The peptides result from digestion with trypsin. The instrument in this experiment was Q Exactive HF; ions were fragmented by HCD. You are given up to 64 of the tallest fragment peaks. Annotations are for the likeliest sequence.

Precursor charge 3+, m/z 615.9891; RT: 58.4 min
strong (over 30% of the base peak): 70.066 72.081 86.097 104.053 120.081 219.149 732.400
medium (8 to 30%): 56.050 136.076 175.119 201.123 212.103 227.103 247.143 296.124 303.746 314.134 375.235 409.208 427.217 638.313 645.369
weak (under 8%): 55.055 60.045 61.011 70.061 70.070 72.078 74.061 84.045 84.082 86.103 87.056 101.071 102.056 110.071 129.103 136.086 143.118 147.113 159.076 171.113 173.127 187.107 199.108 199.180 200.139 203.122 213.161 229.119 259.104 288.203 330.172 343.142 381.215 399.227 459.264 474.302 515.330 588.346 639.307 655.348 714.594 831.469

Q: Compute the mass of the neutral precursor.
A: Using (m/z − 1.00728) × 3, the mass is 1844.945 Da.

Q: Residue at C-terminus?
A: Arginine, symbol R.

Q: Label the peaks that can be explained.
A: 175.119 is y1 +R, 288.203 is y2 +L, 375.235 is y3 +S, 474.302 is y4 +V, 588.346 is y5 +N, 645.369 is y6 +G, 732.400 is y7 +S, 831.469 is y8 +V, 247.143 is b2 +FV, 655.348 is b6-18, 219.149 is a2, 173.127 is int(SI-28), 187.107 is int(VS), 199.108 is int(PE-28), 201.123 is int(SI), 212.103 is int(PN), 227.103 is int(PE), 259.104 is int(SGN), 296.124 is int(PES-18), 314.134 is int(PES), 343.142 is int(PNM), 427.217 is int(PESI), 638.313 is int(PESIPN), 60.045 is immonium S, 70.066 is immonium P, 72.081 is immonium V, 84.045 is immonium E-18, 86.097 is immonium L/I, 87.056 is immonium N, 102.056 is immonium E, 104.053 is immonium M, 120.081 is immonium F

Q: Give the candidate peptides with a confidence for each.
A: FVPESIPNMVSGNVSLR, 99%

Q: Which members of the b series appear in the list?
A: b2.